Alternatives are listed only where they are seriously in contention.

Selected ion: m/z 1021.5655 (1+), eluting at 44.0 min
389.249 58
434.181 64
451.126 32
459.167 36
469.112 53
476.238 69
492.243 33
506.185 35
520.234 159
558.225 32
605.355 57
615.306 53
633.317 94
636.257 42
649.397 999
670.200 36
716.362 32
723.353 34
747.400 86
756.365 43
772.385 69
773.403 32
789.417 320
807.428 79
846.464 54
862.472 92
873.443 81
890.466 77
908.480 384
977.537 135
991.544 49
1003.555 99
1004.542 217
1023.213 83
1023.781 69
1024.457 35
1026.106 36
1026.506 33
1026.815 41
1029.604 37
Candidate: SAVDFIRTL - 99%
PTMs: none
Mass error: -2.1 ppm
Bond coverage: 5 of 8
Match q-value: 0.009
Protein: Serine/threonine-protein kinase 17A (STK17A, Q9UEE5)
Species: Homo sapiens
Precursor neutral mass: 1020.558 Da
Stretches of unproven order: S1-D4
Annotation: 649.397 [y5], 789.417 [b7], 1004.542 [prec-NH3], 520.234 [b5], 1003.555 [prec-H2O], 633.317 [b6], 862.472 [a8], 747.400 [y6-NH3], 873.443 [b8-NH3], 890.466 [b8], 772.385 [b7-NH3], 389.249 [y3], 846.464 [y7-NH3], 615.306 [b6-H2O], 492.243 [a5]

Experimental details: Source organism: Homo sapiens. The sample: material: pleural effusion cells; clinical group: epithelioid malignant pleural mesothelioma; extract: HLA class I peptides (W6/32 immunoprecipitation). No protease was used to prepare these peptides. Acquisition was done on Bruker Daltonics timsTOF series.